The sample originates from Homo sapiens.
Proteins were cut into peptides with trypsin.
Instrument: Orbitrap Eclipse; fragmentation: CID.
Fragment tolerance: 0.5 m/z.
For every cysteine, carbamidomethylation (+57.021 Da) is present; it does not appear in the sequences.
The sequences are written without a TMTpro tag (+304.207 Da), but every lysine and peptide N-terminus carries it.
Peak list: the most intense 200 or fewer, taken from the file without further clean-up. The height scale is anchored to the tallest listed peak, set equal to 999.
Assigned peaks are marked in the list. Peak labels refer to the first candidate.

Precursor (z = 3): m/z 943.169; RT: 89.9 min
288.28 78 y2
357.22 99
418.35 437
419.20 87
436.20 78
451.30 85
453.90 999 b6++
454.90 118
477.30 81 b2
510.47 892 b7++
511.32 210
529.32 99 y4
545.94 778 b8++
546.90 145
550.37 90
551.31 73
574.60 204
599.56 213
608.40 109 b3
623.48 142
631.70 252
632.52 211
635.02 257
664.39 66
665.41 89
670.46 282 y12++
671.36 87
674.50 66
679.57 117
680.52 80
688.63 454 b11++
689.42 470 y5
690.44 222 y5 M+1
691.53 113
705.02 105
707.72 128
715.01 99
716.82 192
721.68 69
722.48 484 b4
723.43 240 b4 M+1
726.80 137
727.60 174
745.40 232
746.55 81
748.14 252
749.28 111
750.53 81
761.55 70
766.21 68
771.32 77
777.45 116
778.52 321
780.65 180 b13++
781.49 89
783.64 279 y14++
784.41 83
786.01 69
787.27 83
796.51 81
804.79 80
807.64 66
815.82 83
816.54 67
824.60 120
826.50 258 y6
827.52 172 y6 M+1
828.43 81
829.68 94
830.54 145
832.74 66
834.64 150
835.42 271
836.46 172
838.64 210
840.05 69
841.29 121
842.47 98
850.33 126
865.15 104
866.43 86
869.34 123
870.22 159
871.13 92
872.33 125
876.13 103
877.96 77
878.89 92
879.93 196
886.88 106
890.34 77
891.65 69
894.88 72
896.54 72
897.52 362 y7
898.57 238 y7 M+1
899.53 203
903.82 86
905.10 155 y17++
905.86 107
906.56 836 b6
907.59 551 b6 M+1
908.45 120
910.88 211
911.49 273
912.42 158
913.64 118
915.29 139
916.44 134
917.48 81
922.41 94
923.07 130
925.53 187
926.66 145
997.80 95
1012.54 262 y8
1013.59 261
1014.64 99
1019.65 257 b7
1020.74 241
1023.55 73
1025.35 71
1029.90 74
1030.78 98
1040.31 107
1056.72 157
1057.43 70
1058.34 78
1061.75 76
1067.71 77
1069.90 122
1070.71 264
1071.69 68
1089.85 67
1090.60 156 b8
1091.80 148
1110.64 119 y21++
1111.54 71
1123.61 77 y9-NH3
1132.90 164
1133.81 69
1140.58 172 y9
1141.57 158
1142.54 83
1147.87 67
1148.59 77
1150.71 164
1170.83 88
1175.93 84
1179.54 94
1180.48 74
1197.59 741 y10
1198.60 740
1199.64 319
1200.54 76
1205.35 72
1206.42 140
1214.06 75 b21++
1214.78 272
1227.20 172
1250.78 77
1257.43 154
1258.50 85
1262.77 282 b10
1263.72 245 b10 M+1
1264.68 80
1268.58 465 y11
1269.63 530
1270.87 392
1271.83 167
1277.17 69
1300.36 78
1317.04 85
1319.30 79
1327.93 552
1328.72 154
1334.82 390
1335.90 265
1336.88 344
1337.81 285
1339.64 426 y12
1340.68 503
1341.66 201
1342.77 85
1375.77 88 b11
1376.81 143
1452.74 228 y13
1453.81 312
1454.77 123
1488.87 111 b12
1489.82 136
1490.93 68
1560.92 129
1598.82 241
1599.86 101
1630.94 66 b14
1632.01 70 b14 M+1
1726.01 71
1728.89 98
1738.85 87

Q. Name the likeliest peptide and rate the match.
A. ATMNLALAGDILAAGQDAHCQLLR (secure)

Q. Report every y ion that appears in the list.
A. y2, y4, y5, y6, y7, y8, y9, y10, y11, y12, y13, y14, y17 and y21.

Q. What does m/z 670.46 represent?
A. m/z 670.46 is due to y12++, that is, the last 12 residues (AAGQDAHCQLLR), charge 2+.

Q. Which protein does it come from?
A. Guanine nucleotide-exchange factor SEC12 (PREB, Q9HCU5), residues 71 to 94.